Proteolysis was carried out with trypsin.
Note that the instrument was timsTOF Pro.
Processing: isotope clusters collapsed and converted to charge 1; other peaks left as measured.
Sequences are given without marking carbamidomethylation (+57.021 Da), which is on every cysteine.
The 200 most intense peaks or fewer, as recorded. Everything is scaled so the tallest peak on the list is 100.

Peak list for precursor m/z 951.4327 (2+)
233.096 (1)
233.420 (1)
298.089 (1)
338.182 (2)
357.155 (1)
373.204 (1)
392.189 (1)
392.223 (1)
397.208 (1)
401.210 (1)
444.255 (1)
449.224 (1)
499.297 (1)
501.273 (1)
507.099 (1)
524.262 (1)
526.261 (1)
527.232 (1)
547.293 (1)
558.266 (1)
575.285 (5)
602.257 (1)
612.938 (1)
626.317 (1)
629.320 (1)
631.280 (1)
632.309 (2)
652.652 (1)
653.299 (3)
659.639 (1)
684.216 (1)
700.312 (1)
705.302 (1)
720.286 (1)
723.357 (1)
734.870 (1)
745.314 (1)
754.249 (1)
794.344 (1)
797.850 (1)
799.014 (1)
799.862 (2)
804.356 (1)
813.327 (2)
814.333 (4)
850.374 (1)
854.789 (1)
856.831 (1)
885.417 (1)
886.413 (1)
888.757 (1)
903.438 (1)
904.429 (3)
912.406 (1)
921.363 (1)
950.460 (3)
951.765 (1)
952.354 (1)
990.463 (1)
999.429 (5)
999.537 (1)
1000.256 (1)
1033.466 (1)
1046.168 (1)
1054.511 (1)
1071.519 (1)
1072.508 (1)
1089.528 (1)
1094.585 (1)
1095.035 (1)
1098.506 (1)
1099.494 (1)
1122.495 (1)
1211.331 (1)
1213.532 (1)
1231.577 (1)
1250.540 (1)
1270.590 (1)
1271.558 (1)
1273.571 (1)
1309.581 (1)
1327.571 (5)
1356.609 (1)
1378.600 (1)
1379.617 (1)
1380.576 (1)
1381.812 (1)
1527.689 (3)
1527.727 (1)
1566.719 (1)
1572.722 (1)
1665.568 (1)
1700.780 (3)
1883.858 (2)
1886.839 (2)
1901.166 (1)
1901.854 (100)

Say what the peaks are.
y2 +YR = 338.182, y3 +W = 524.262, y4 +E = 653.299, y5 +C = 813.327, y6 +V = 912.406, y7 +S = 999.429, y8 +V = 1098.506, y9 +D = 1213.532, y11 +GG = 1327.571, y12 +K(+72.02) = 1527.689, y13++ +A = 799.862, y14++ +T = 850.374, b5 = 575.285, b6 +G = 632.309, b8 +GD = 804.356, b9 +V = 903.438, b10 +S = 990.463, b11 +V = 1089.528, b13 +CE = 1378.600, y11-H2O = 1309.581, b4-H2O = 357.155, b5-NH3 = 558.266, b9-H2O = 885.417, b9-NH3 = 886.413, b11-H2O = 1071.519, b11-NH3 = 1072.508, a5 = 547.293, precursor = 1901.854, int TAK(+72.02) = 373.204

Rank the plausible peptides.
AMTAK(+72.02)GGDVSVCEWYR
Reliability: very likely, 90%
Other contenders: -